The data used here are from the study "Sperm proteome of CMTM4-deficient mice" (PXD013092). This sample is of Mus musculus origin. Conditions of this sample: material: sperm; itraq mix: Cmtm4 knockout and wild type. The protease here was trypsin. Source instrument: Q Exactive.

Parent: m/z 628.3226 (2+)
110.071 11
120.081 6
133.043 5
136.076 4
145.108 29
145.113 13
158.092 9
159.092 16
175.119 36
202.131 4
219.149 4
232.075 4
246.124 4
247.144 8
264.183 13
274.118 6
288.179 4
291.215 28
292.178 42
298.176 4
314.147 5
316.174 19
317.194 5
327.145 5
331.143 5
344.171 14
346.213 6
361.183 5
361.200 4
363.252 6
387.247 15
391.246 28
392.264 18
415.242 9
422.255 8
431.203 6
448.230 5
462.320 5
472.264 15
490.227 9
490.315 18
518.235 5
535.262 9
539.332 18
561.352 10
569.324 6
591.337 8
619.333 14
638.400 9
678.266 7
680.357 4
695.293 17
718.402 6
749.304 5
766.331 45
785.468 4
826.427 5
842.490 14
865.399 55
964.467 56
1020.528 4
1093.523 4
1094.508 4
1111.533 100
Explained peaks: 175.119 y1, 361.200 y2, 448.230 y3, 535.262 y4, 695.293 y5, 766.331 y6, 865.399 y7, 964.467 y8, 292.178 b1, 391.246 b2, 490.315 b3, 561.352 b4, 158.092 y1-NH3, 344.171 y2-NH3, 431.203 y3-NH3, 518.235 y4-NH3, 678.266 y5-NH3, 749.304 y6-NH3, 264.183 a1, 363.252 a2, 462.320 a3, 232.075 int AC[+57.0215], 246.124 int SW-CO, 274.118 int SW, 331.143 int VAC[+57.0215], 120.081 immonium F, 133.043 immonium C(cam), 159.092 immonium W, 145.108 cleaved tag
Assignment: [+144.1021]-FVVAC[+57.0215]SSWR
Posterior probability: 0.99
Modified residues: an iTRAQ 4-plex tag on the N-terminus and carbamidomethylation on C5 | Explained intensity: 54% | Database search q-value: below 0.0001 | Protein: Peroxisomal carnitine O-octanoyltransferase (Crot, Q9DC50) | Location: 574-582 | Observed mass: 1254.631 Da | Stretches of unproven order: none